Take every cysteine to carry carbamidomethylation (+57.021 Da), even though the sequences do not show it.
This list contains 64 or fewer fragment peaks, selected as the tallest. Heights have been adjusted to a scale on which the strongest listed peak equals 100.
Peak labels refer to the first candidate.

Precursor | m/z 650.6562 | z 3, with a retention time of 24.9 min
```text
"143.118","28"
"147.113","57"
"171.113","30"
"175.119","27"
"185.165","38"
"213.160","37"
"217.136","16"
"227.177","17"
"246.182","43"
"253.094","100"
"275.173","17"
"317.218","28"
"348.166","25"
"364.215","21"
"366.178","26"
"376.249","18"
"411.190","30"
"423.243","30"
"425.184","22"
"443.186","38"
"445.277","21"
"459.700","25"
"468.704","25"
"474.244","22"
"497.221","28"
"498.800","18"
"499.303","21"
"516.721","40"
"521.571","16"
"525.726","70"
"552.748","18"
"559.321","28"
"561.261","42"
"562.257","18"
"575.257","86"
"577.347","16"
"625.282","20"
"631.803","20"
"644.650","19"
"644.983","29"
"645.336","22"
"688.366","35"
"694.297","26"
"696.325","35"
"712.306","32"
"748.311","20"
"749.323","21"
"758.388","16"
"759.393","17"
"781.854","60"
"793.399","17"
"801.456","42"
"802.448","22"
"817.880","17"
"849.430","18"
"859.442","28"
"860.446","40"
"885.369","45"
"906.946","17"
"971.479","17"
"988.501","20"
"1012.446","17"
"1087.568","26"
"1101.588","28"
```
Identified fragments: 147.113 y1 | 246.182 y2 | 317.218 y3 | 445.277 y5 | 559.321 y6 | 688.366 y7 | 801.456 y8 | 1101.588 y11 | 849.430 y16++ | 906.946 y17++ | 253.094 b2 | 366.178 b3 | 497.221 b4 | 625.282 b5 | 712.306 b6 | 425.184 b7++ | 468.704 b8++ | 525.726 b9++ | 575.257 b10++ | 631.803 b11++ | 696.325 b12++ | 781.854 b14++ | 348.166 b3-H2O | 694.297 b6-H2O | 459.700 b8-H2O++ | 516.721 b9-H2O++ | 644.650 p-H2O+++ | 644.983 p-NH3+++ | 143.118 int AV-CO | 171.113 int AV | 185.165 int VI-CO | 213.160 int VI
Best match: HDLMQSHSNVIENGAAVK
Est. probability: 0.99
Mods: none | Calculated monoisotopic mass: 1948.9425 Da | Share of listed intensity explained: 61% | Cleavages seen: 17 of 17

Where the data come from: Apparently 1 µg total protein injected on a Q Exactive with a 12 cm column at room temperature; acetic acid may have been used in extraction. The digesting enzyme was trypsin. Which fragmentation method? HCD.